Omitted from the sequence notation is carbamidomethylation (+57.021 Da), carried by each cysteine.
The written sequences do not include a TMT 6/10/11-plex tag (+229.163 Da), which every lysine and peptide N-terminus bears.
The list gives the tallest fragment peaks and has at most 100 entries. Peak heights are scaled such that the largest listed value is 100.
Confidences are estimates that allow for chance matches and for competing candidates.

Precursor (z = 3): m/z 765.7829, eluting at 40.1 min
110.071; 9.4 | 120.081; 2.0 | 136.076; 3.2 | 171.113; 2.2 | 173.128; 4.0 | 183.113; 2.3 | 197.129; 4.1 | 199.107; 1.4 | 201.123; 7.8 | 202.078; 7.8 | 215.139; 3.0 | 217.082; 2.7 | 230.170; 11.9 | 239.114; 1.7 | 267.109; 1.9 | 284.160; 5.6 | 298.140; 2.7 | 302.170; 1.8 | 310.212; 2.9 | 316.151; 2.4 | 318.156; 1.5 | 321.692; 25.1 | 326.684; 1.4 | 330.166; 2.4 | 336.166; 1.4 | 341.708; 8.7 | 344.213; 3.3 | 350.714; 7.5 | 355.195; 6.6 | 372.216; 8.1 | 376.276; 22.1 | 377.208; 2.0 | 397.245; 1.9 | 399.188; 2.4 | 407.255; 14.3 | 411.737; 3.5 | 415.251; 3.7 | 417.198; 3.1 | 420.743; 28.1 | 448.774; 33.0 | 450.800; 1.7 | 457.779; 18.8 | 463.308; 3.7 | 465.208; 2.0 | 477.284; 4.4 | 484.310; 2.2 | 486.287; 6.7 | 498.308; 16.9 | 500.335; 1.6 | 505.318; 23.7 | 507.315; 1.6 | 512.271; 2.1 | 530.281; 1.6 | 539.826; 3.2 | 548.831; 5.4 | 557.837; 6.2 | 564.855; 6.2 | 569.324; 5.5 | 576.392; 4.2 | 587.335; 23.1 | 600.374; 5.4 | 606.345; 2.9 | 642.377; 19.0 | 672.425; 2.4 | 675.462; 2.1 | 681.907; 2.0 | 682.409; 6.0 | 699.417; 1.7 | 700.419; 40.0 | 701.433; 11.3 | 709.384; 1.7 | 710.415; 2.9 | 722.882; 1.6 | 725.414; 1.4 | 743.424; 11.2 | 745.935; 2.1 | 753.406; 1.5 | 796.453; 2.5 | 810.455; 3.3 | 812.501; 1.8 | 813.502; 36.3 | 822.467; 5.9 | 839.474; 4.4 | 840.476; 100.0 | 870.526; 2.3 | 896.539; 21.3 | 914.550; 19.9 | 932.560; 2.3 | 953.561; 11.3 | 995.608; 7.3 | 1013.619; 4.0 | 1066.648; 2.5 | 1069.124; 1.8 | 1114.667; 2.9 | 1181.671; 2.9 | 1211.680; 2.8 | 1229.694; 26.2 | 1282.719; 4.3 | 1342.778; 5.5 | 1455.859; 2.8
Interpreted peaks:
* 376.276 = y1 +K
* 505.318 = y2 +E
* 642.377 = y3 +H
* 321.692 = y3(2+)
* 743.424 = y4 +T
* 372.216 = y4(2+)
* 840.476 = y5 +P
* 420.743 = y5(2+)
* 953.561 = y6 +I
* 477.284 = y6(2+)
* 1066.648 = y7 +I
* 1181.671 = y8 +D
* 1282.719 = y9 +T
* 344.213 = b1 +N
* 415.251 = b2 +A
* 486.287 = b3 +A
* 587.335 = b4 +T
* 700.419 = b5 +I
* 813.502 = b6 +L
* 914.550 = b7 +T
* 1013.619 = b8 +V
* 1114.667 = b9 +T
* 1229.694 = b10 +D
* 1342.778 = b11 +I
* 1455.859 = b12 +I
* 725.414 = y4-H2O
* 822.467 = y5-H2O
* 411.737 = y5-H2O(2+)
* 569.324 = b4-H2O
* 682.409 = b5-H2O
* 896.539 = b7-H2O
* 995.608 = b8-H2O
* 1211.680 = b10-H2O
* 672.425 = a5
* 171.113 = int PT-CO
* 173.128 = int TV-CO
* 183.113 = int TV-H2O
* 197.129 = int TI-H2O
* 199.107 = int PT
* 201.123 = int TV
* 215.139 = int TI
* 217.082 = int TD
* 239.114 = int TH
* 267.109 = int HE
* 284.160 = int TVT-H2O
* 298.140 = int VTD-H2O
* 302.170 = int TVT
* 316.151 = int VTD
* 318.156 = int PTH-H2O
* 330.166 = int TDI
* 336.166 = int PTH
* 417.198 = int TVTD
* 465.208 = int PTHE
* 110.071 = imm. H
* 230.170 = cleaved tag
Top candidate: NAATILTVTDIIPTHEK (99%)
Chemical formula: C97[13C]8H177N23[15N]2O31; Error: +0.8 ppm; Bonds covered: 16 of 16; Observed mass: 2294.327 Da; Order not shown by the fragments: none

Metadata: The sample is from Chryseobacterium sp. P567. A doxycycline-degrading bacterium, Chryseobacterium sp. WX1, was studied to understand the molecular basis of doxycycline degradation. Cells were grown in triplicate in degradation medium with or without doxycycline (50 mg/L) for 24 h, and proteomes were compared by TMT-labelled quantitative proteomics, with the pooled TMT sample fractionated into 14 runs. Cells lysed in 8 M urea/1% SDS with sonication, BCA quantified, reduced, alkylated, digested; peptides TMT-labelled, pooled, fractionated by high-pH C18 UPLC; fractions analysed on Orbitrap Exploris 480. The sample: strain: WX1; material: cells; time: 24 h; medium: doxycycline degradation medium. Digestion of the proteins employed trypsin. The peptide ions were fragmented by HCD; the mass spectrometer was Orbitrap Exploris 480.